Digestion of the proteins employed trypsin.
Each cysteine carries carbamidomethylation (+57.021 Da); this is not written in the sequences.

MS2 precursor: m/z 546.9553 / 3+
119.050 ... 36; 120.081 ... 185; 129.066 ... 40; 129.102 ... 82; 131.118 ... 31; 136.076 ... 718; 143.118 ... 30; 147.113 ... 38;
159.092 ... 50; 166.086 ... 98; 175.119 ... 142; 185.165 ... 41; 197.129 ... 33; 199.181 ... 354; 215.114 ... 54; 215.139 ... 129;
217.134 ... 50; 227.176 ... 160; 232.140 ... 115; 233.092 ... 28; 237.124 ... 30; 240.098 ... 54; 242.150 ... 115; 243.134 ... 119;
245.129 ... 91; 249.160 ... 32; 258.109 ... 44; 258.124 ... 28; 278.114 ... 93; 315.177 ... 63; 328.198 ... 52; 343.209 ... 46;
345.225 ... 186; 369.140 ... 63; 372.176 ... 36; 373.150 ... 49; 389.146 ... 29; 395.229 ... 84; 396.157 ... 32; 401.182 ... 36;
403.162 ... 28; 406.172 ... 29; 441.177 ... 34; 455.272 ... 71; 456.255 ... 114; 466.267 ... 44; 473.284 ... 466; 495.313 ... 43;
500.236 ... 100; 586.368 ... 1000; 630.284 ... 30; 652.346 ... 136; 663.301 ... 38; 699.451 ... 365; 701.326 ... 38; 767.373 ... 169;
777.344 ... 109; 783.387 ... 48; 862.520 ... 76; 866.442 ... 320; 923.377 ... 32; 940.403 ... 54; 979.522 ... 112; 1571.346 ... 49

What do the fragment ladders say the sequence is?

A neutral mass of 1637.844 Da follows from the precursor at m/z 546.9553 with charge 3+.

y series (read from the C-terminus; start 19.018, water plus a proton):
y1 175.119: +156.101 = R
y2 232.140: +57.021 = G
y3 345.225: +113.085 = L/I
y4 473.284: +128.059 = Q
y5 586.368: +113.084 = L/I
y6 699.451: +113.083 = L/I
y7 862.520: +163.069 = Y
Remaining mass between the last y ion and MH+: 776.33 = residues not identified by this step

b fragments, read from the N-terminus, starting with one proton (1.007):
b2 243.134: +242.127 = possibly E + L/I, or K + N (order not shown)
b3 372.176: +129.042 = E
b4 500.236: +128.060 = Q
b5 663.301: +163.065 = Y
b6 777.344: +114.043 = N
b7 940.403: +163.059 = Y

Sequence with mass gaps: {242.127}EQYNYLLQLGR. Mass does not tell L from I, so L stands for either.

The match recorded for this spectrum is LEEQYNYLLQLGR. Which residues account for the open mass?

242.127: LE, 242.127 by calculation
Calculated mass 1637.841 Da; observed 1637.844 Da.

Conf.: almost certain
Peak assignments:
* 175.119 = y1
* 232.140 = y2
* 345.225 = y3
* 473.284 = y4
* 586.368 = y5
* 699.451 = y6
* 862.520 = y7
* 243.134 = b2
* 372.176 = b3
* 500.236 = b4
* 663.301 = b5
* 777.344 = b6
* 940.403 = b7
* 215.114 = y2-17
* 328.198 = y3-17
* 455.272 = y4-18
* 456.255 = y4-17
* 923.377 = b7-17
* 215.139 = a2
* 240.098 = internal EQ-18
* 242.150 = internal LQ
* 258.109 = internal EQ
* 278.114 = internal YN
* 406.172 = internal QYN
* 441.177 = internal YNY
* 136.076 = Imm-Y
Probably mixed in: ILVDWAFTK/2 at m/z 546.81, with y1 147.113, b2 227.176, y3 395.229, y4 466.267, y5 652.346, y6 767.373, y7 866.442, y8 979.522